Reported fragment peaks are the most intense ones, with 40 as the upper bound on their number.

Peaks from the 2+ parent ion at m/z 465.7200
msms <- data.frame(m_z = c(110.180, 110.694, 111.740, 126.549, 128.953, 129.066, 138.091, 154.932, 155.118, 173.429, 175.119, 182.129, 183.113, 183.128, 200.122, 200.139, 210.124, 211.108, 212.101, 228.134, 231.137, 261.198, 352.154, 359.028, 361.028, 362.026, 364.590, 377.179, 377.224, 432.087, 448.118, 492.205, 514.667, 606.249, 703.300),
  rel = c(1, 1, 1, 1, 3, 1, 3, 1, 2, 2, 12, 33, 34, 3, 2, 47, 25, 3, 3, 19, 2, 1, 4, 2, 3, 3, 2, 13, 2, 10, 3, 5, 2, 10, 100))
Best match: QVPNDSDR (0.90)
Calculated monoisotopic mass: 929.4203 Da | Matched intensity: 67% | From protein: LYR motif-containing protein 2 (LYRM2, Q9NU23)
Fragment ions: y1 175.119, y3 377.179, y4 492.205, y5 606.249, y6 703.300, y6(2+) 352.154, b2 228.134, b2-18 210.124, b2-17 211.108, a2 200.139, internal PN 212.101

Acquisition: Organism(s): Homo sapiens. The digest was prepared with trypsin. The experiment used HCD for fragmentation.